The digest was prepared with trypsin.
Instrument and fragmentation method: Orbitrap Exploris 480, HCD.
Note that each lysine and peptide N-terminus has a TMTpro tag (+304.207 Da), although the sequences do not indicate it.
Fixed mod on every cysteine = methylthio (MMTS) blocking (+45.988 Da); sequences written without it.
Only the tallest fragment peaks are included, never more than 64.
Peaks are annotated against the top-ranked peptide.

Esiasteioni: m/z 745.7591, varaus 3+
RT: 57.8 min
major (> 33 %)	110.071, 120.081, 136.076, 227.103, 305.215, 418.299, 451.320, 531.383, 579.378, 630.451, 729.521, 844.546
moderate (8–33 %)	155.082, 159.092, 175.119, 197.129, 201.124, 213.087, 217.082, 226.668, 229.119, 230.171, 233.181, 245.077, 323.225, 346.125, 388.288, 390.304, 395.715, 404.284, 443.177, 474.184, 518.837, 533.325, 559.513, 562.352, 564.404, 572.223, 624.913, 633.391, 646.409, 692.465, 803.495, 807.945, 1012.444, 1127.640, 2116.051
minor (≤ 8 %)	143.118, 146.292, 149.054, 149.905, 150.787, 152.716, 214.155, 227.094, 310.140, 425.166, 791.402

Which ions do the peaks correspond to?
m/z 451.320: y1+ +K
m/z 579.378: y2+ +Q
m/z 692.465: y3+ +L
m/z 418.299: b1+ +L
m/z 531.383: b2+ +L
m/z 630.451: b3+ +V
m/z 729.521: b4+ +V
m/z 844.546: b5+ +D
m/z 562.352: y2-NH3+
m/z 803.495: y4-NH3+
m/z 390.304: a1+
m/z 213.087: DP internal
m/z 217.082: TD internal
m/z 227.103: PE internal
m/z 245.077: DE internal
m/z 346.125: ETD internal
m/z 443.177: DPET internal
m/z 474.184: TDEQ internal
m/z 572.223: PETDE internal
m/z 305.215: whole tag

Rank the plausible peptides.
LLVVDPETDEQLQK
How sure: very high, 99%

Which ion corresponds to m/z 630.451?
m/z 630.451 is b3+: the first 3 residues (LLV), charge 1+.

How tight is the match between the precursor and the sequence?
Theory gives m/z 745.7624; the error is then -4.5 ppm.

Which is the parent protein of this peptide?
Na(+)/H(+) exchange regulatory cofactor NHE-RF1 (NHERF1, O14745), residues 88 to 101.

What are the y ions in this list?
y1, y2 and y3.